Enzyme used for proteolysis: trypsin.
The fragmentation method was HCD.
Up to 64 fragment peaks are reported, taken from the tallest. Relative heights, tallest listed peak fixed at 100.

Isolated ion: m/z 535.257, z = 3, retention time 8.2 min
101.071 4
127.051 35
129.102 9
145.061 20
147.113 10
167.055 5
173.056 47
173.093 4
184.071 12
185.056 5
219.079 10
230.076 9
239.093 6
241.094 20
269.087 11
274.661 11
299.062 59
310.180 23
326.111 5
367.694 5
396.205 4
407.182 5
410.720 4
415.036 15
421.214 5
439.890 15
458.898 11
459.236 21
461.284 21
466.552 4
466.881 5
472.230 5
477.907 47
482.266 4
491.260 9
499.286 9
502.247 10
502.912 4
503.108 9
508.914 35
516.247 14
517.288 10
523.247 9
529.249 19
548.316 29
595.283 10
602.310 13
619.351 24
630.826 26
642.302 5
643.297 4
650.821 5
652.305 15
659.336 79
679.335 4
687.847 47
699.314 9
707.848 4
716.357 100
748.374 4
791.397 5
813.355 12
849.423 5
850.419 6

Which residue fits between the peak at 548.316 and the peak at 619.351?
The spacing comes out at 71.035. That corresponds to alanine (A), residue mass 71.037.

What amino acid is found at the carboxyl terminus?
Lysine, written K.

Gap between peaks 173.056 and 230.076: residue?
Gap of 57.020 observed, consistent with residue mass 57.021 for glycine (G).

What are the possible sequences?
GN[Deamidated]GGGGGRAGAGDASGTRK
Estimated probability: 99%
Next best: none in contention

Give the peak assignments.
y1 147.113; y4 461.284; y5 548.316; y5(2+) 274.661; y6 619.351; y6(2+) 310.180; y7(2+) 367.694; y8 791.397; y8(2+) 396.205; y13(2+) 602.310; y14(2+) 630.826; y15(2+) 659.336; y16(2+) 687.847; y16(3+) 458.898; y17(2+) 716.357; y17(3+) 477.907; y18(3+) 516.247; b2 173.056; b3 230.076; b11 813.355; b11(2+) 407.182; y1-18 129.102; y15-17(2+) 650.821; y16-17(2+) 679.335; y17-17(2+) 707.848; b4-18 269.087; b5-18 326.111; a2 145.061; precursor-18(3+) 529.249